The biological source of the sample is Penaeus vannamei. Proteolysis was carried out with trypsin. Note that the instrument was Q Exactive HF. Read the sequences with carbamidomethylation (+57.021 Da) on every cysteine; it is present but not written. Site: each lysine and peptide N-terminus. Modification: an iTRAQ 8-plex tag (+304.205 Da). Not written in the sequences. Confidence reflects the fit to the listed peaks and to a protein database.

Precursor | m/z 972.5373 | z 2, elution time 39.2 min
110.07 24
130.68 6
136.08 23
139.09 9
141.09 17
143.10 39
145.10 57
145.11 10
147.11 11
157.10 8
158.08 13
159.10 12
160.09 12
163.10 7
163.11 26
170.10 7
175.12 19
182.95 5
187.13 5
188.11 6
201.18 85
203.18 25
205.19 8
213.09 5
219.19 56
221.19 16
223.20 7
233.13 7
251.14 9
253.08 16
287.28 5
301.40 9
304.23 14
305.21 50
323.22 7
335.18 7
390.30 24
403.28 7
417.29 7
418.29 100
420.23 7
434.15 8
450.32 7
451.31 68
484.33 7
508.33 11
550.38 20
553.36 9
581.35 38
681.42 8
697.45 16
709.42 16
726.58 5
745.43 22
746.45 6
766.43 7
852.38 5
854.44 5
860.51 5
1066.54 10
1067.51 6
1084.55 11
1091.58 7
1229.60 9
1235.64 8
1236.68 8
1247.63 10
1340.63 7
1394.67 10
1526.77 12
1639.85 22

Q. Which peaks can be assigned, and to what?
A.
* 451.31 = y1 +K
* 550.38 = y2 +V
* 697.45 = y3 +F
* 860.51 = y4 +Y
* 1091.58 = y7 +SGS
* 1235.64 = y9 +GS
* 1526.77 = y11 +YQ
* 418.29 = b1 +I
* 581.35 = b2 +Y
* 709.42 = b3 +Q
* 766.43 = b4 +G
* 1084.55 = b8
* 1394.67 = b10 +YF
* 1066.54 = b8-H2O
* 1067.51 = b8-NH3
* 1229.60 = b9-H2O
* 390.30 = a1
* 553.36 = a2
* 681.42 = a3
* 136.08 = immonium Y
* 305.21 = intact tag

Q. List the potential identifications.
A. IYQGSSGSYFVK (confidence 0.99)

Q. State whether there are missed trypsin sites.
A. Zero.

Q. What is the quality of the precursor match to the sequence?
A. Error in ppm: -0.7 (calculated m/z 972.5380).

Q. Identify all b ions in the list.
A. b1, b2, b3, b4, b8 and b10.

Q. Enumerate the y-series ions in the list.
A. y1, y2, y3, y4, y7, y9 and y11.